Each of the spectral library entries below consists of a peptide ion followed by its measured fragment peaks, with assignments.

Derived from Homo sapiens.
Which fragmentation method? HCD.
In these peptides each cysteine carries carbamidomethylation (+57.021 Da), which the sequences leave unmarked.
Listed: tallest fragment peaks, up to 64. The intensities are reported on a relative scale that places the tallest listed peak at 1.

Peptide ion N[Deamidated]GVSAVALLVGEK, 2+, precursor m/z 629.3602
120.082 | 0.04
129.104 | 0.10 <y1-H2O>
130.088 | 0.05 <y1-NH3>
136.076 | 0.35
145.062 | 0.06 <a2>
147.114 | 0.08 <y1>
159.078 | 0.07 <int(SA)>
159.092 | 0.04
173.057 | 0.22 <b2>
183.152 | 0.05
185.129 | 0.05 <int(AL)>
187.109 | 0.06 <int(VS)>
190.353 | 0.04
195.542 | 0.04
202.109 | 0.04
226.119 | 0.12
227.104 | 0.06
239.090 | 0.21
240.136 | 0.05
244.131 | 0.39 <a3>
255.020 | 0.07
258.146 | 0.08 <y2-H2O>
272.126 | 0.22 <b3>
273.032 | 0.06
284.012 | 0.05
284.196 | 0.05
297.158 | 0.06
298.216 | 0.05 <int(ALL)>
313.115 | 0.29
313.148 | 0.06
331.162 | 0.05
333.178 | 0.50 <y3>
339.203 | 0.05
341.148 | 0.11 <b4-H2O>
394.174 | 0.05
412.185 | 0.10 <b5-H2O>
413.270 | 0.06
423.265 | 0.06
430.196 | 0.23 <b5>
432.249 | 0.39 <y4>
435.050 | 0.07
442.269 | 0.08
496.996 | 0.10
525.279 | 0.05
529.270 | 0.07 <b6>
545.333 | 0.23 <y5>
555.352 | 0.09
588.517 | 0.06
658.419 | 0.39 <y6>
729.454 | 0.90 <y7>
768.433 | 0.08
811.207 | 0.06
828.523 | 0.63 <y8>
899.566 | 0.48 <y9>
986.593 | 1.00 <y10>
Match confidence: almost certain, 99%

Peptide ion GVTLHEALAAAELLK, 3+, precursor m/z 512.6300
120.081 | 0.57
129.103 | 1.00 <a2>
130.087 | 0.23 <y1-NH3>
133.086 | 0.25
136.076 | 0.27
143.082 | 0.14 <int(AA)>
147.113 | 0.42 <y1>
155.118 | 0.09
157.098 | 0.14 <b2>
157.133 | 0.11 <int(AL-CO)>
173.129 | 0.20 <int(VT-CO)>
175.120 | 0.25
185.129 | 0.08 <int(AL)>
185.165 | 0.09
187.144 | 0.24 <y3^2+>
197.129 | 0.14 <int(TL-H2O)>
199.181 | 0.19
201.087 | 0.12 <int(EA)>
201.125 | 0.15 <int(VT)>
212.104 | 0.09
215.140 | 0.17 <int(TL)>
246.181 | 0.12
248.034 | 0.10
251.150 | 0.09 <int(LH)>
260.197 | 0.28 <y2>
267.109 | 0.15 <int(HE)>
272.124 | 0.13 <int(AAE)>
292.061 | 0.09
314.172 | 0.19 <int(EAL)>
343.164 | 0.11 <int(AAAE)>
352.198 | 0.22 <int(TLH)>
373.282 | 0.17 <y3>
385.210 | 0.13 <int(EALA)>
456.247 | 0.13
477.245 | 0.08
481.238 | 0.13 <int(TLHE)>
483.743 | 0.09
490.237 | 0.10
494.297 | 0.08
502.326 | 0.13 <y4>
552.278 | 0.16
573.362 | 0.35 <y5>
583.334 | 0.19 <y11^2+>
609.310 | 0.09
637.330 | 0.12 <b6>
644.398 | 0.48 <y6>
665.361 | 0.08
683.447 | 0.11
690.377 | 0.11
708.370 | 0.30 <b7>
715.436 | 0.43 <y7>
719.396 | 0.10
722.391 | 0.09
793.407 | 0.09
803.434 | 0.13
821.457 | 0.13 <b8>
834.427 | 0.08
847.458 | 0.17
891.487 | 0.14
899.559 | 0.13 <y9>
965.476 | 0.09
966.472 | 0.10
988.559 | 0.12
1028.604 | 0.14 <y10>
Match confidence: almost certain, 99%

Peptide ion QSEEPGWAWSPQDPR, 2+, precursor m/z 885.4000
132.081 | 0.02
136.076 | 0.12
153.066 | 0.02
157.098 | 0.02
158.093 | 0.03 <y1-NH3>
159.093 | 0.08 <Imm-W>
167.083 | 0.07
170.093 | 0.03
171.077 | 0.01
175.120 | 0.17 <y1>
185.093 | 0.07
198.088 | 0.06 <b2-H2O>
199.072 | 0.03 <b2-NH3>
216.099 | 0.03 <b2>
223.109 | 0.02
235.145 | 0.05
241.082 | 0.09
244.112 | 0.02
254.163 | 0.06 <y2-H2O>
255.145 | 0.02 <y2-NH3>
259.094 | 0.03
263.141 | 0.04
272.173 | 1.00 <y2>
313.168 | 0.04
324.130 | 0.03
327.132 | 0.05 <b3-H2O>
330.146 | 0.24
341.163 | 0.06 <int(PGW)>
345.141 | 0.03 <b3>
348.157 | 0.22
365.184 | 0.02
386.170 | 0.05
403.198 | 0.03
412.201 | 0.05 <int(PGWA)>
419.233 | 0.16
424.201 | 0.03
428.180 | 0.02 <int(SPQD)>
429.219 | 0.05
431.196 | 0.03
447.225 | 0.19
452.197 | 0.03
456.176 | 0.07 <b4-H2O>
469.217 | 0.03
490.271 | 0.05
496.221 | 0.05
497.208 | 0.01
500.253 | 0.07
514.232 | 0.09
518.263 | 0.10
530.262 | 0.05
532.244 | 0.05
587.290 | 0.05
612.314 | 0.09 <y5>
613.304 | 0.13
631.311 | 0.07
658.320 | 0.03
683.342 | 0.08
684.339 | 0.09
699.348 | 0.12 <y6>
702.348 | 0.03
956.464 | 0.07 <y8>
1025.447 | 0.04
1296.622 | 0.04 <y11>
1480.622 | 0.03 <b13-H2O>
Match confidence: almost certain, 99%